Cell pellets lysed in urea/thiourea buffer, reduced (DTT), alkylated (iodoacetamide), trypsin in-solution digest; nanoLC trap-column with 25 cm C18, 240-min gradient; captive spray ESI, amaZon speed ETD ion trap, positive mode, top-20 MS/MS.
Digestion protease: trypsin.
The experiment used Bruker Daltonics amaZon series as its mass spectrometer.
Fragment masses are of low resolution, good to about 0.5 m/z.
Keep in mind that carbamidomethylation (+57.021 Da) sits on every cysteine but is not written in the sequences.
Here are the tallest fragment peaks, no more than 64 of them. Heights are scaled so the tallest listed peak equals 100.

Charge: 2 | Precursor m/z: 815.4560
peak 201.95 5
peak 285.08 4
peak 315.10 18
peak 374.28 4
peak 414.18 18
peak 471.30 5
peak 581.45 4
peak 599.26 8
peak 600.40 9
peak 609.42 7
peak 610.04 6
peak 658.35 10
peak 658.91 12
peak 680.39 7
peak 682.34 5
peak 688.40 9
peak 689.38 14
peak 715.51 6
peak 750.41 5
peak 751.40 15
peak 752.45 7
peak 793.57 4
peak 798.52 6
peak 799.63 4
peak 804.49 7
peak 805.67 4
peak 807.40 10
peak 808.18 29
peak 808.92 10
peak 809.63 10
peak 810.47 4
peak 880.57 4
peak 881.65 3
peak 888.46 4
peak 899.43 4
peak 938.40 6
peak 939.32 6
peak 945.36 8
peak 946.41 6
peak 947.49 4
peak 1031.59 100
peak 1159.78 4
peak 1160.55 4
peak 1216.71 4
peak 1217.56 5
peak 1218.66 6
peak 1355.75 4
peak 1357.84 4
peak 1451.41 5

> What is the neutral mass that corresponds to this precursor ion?
1628.897 Da, which is the difference m/z − 1.00728 multiplied by 2.

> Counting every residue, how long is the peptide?
The peptide is 15 residues long.

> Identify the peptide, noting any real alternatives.
SNIVGKPIANMMVQK, probability 99%

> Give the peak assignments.
374.28 -> y3 | 750.41 -> y6 | 1031.59 -> y9 | 1216.71 -> y11 | 658.35 -> y12²⁺ | 201.95 -> b2 | 315.10 -> b3 | 414.18 -> b4 | 471.30 -> b5 | 599.26 -> b6 | 809.63 -> b8 | 880.57 -> b9 | 1355.75 -> b13 | 807.40 -> prec-NH3²⁺ | 810.47 -> b8+i

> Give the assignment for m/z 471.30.
m/z 471.30: b5, the first 5 residues (SNIVG), charge 1+.

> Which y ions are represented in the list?
y3, y6, y9, y11 and y12.

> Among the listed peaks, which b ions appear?
b2, b3, b4, b5, b6, b8, b9 and b13.

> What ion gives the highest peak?
m/z 1031.59 is labelled y9, which refers to the last 9 residues (PIANMMVQK), charge 1+.